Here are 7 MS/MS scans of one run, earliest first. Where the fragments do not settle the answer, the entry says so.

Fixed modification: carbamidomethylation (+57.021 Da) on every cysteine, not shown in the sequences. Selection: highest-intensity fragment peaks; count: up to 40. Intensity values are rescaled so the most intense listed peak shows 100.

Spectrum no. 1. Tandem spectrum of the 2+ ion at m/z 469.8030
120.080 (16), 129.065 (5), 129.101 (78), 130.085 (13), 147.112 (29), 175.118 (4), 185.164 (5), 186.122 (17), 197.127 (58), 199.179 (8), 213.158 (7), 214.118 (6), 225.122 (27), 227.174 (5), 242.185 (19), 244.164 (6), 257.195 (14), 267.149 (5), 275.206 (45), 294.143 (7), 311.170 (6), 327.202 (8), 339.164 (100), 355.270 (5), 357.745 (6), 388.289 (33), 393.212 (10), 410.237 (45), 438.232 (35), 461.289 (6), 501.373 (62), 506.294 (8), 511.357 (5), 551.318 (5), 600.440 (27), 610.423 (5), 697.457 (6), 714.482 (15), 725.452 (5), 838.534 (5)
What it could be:
- [Gln->pyro-Glu]-QLNVLLKK (0.99)
Annotated peaks: {"y1-H2O": 129.101, "y1-NH3": 130.085, "y1": 147.112, "int(VL-CO)": 185.164, "int(NV-CO)": 186.122, "a2": 197.127, "int(LL-CO)": 199.179, "int(VL)": 213.158, "int(NV)": 214.118, "b2": 225.122, "int(LL)": 227.174, "int(LK)": 242.185, "y2-H2O": 257.195, "y2": 275.206, "a3": 311.170, "int(LNV)": 327.202, "b3": 339.164, "int(LLK)": 355.270, "y6^2": 357.745, "y3": 388.289, "a4": 410.237, "b4": 438.232, "prec-NH3^2": 461.289, "y4": 501.373, "b5": 551.318, "y5": 600.440, "y6-NH3": 697.457, "y6": 714.482}

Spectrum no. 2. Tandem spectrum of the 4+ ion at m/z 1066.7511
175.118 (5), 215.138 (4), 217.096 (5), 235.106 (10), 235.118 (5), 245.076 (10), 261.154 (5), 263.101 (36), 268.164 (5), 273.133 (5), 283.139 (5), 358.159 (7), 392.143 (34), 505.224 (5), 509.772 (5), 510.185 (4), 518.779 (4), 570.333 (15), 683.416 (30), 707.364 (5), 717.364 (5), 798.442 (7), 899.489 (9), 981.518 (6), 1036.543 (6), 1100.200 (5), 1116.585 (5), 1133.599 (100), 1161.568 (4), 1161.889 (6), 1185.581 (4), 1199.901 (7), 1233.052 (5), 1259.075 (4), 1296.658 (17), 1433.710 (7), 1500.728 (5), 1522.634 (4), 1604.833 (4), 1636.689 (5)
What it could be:
- FDELYNGEVFAESCREDLEPFLGLHYPHTDIPVQAR (0.90)
Annotated peaks: {"y1": 175.118, "a2": 235.106, "int(PH)": 235.118, "int(DE)": 245.076, "b2": 263.101, "int(DEL)": 358.159, "b3": 392.143, "b4": 505.224, "y9-H2O^2": 509.772, "y9^2": 518.779, "y5": 570.333, "y6": 683.416, "y12^2": 717.364, "y7": 798.442, "y8": 899.489, "y9": 1036.543, "y10": 1133.599, "y11": 1296.658, "y12": 1433.710}

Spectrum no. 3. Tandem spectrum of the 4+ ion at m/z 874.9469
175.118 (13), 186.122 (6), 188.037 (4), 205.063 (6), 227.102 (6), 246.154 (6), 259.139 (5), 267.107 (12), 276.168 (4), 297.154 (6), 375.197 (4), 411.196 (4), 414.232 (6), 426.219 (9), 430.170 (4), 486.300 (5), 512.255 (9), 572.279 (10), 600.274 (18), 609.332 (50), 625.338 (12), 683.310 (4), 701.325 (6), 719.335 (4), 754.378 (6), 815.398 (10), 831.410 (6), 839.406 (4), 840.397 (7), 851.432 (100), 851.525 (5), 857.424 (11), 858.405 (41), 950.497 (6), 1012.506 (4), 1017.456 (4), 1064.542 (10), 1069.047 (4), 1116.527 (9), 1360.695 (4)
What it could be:
- GM[Oxidation]LDNVNKEVISFLFKGDLPAQNVPEIHEAR (0.90)
Annotated peaks: {"y1": 175.118, "int(KG)": 186.122, "b2": 205.063, "int(PE)": 227.102, "y2": 246.154, "int(HE)": 267.107, "int(FK)": 276.168, "int(PAQ)": 297.154, "y3": 375.197, "int(PAQN)": 411.196, "int(KGDL)": 414.232, "y7^2": 426.219, "y4": 512.255, "y5": 625.338, "y6": 754.378, "y7": 851.432, "y8": 950.497, "b18^2": 1012.506, "b9": 1017.456, "y9": 1064.542, "b19^2": 1069.047, "b10": 1116.527, "y12": 1360.695}

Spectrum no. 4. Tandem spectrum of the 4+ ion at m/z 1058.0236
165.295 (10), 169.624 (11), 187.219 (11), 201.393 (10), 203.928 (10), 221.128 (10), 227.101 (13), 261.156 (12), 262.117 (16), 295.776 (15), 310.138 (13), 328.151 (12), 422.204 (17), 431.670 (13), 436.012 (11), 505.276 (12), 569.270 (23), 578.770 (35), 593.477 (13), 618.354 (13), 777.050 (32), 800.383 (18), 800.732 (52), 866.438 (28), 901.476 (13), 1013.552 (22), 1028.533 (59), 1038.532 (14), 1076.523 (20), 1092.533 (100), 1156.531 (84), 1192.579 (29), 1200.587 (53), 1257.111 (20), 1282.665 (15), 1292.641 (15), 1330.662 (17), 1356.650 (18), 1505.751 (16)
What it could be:
- KNNSEITILHMLELPHQTNDAIFGGVSIPETM[Oxidation]LFM[Oxidation]QK (0.60)
Annotated peaks: {"int(PE)": 227.101, "int(IF)": 261.156, "int(FGG)": 262.117, "int(PET-H2O)": 310.138, "int(PET)": 328.151, "y3": 422.204, "y4-CH4SO": 505.276, "y4": 569.270, "y9^2": 578.770, "y5-CH4SO": 618.354, "b20^3": 777.050, "b21^3": 800.732, "y7-CH4SO": 866.438, "b9": 1013.552, "y9-CH4SO": 1092.533, "y9": 1156.531, "b21^2": 1200.587, "y11-CH4SO": 1292.641, "b23^2": 1330.662, "y11": 1356.650, "b13-H2O": 1505.751}

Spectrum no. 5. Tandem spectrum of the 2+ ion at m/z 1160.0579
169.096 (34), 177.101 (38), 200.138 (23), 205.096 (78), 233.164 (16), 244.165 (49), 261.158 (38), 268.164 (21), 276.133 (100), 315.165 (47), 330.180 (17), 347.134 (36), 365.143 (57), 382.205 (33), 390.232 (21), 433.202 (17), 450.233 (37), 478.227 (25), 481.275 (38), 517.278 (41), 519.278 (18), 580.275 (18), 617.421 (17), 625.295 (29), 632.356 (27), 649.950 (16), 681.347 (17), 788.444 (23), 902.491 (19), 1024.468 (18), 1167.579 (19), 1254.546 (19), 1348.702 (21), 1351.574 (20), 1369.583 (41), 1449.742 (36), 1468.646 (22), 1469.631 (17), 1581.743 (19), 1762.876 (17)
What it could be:
- YSNIFIIVDTETNEYCLPK (0.99)
Annotated peaks: {"y2": 244.165, "int(SNI)": 315.165, "b3-H2O": 347.134, "b3": 365.143, "a4": 450.233, "b4": 478.227, "y4": 517.278, "b5": 625.295, "y8": 1024.468, "y10": 1254.546, "y11-H2O": 1351.574, "y11": 1369.583, "y12": 1468.646, "y13": 1581.743}

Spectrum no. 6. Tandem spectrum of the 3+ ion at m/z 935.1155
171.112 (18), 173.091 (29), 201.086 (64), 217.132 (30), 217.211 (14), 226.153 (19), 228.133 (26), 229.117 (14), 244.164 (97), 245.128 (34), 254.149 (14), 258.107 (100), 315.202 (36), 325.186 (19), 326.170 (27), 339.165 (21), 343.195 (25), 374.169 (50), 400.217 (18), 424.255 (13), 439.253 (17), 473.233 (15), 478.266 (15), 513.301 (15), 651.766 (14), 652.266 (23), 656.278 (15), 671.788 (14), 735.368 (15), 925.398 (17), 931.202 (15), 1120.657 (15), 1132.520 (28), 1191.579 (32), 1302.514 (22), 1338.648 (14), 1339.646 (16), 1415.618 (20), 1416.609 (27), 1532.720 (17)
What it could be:
- AEGIGLPFEVEEGHFDDILEQYAPK (0.90)
Annotated peaks: {"int(GI)": 171.112, "a2": 173.091, "b2": 201.086, "int(PF-CO)": 217.132, "y2-H2O": 226.153, "int(GIG)": 228.133, "int(EV)": 229.117, "y2": 244.164, "int(PF)": 245.128, "b3": 258.107, "y3": 315.202, "int(PFE)": 374.169, "int(PFEV)": 473.233, "y4": 478.266, "y6": 735.368, "y10": 1191.579, "y11": 1338.648, "y11+i": 1339.646, "y13": 1532.720}

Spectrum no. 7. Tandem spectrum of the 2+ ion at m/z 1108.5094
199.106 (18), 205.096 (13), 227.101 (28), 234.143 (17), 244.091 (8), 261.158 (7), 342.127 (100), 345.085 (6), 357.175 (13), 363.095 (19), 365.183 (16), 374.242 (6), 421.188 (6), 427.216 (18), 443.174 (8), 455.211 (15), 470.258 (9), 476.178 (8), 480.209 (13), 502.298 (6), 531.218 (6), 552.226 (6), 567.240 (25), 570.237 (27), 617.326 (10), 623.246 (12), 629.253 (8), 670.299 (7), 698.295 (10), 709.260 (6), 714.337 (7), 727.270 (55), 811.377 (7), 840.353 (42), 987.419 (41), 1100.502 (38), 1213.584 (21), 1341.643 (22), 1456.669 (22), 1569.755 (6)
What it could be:
- FGTPEDIDGALLFLCSDMSK (0.99)
Annotated peaks: {"int(TP)": 199.106, "b2": 205.096, "int(PE)": 227.101, "y2": 234.143, "int(DGA)": 244.091, "int(LF)": 261.158, "int(PED)": 342.127, "int(CSD-H2O)": 345.085, "int(IDGA)": 357.175, "int(CSD)": 363.095, "y3": 365.183, "int(LLF)": 374.242, "int(FLC)": 421.188, "int(TPED)": 443.174, "int(PEDI)": 455.211, "int(LCSD)": 476.178, "y4": 480.209, "y5": 567.240, "int(PEDID)": 570.237, "b6-H2O": 629.253, "y6-H2O": 709.260, "y6": 727.270, "y7": 840.353, "y8": 987.419, "y9": 1100.502, "y10": 1213.584, "y12": 1341.643, "y13": 1456.669, "y14": 1569.755}

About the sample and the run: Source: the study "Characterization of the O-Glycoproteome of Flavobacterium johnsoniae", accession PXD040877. This one is from Flavobacterium johnsoniae UW101. Conditions of this sample: strain: UW101; material: soluble fraction; extract: SDS-PAGE gel bands, trypsin digest. Cleavage enzyme: trypsin. Instrument: Orbitrap Fusion Lumos.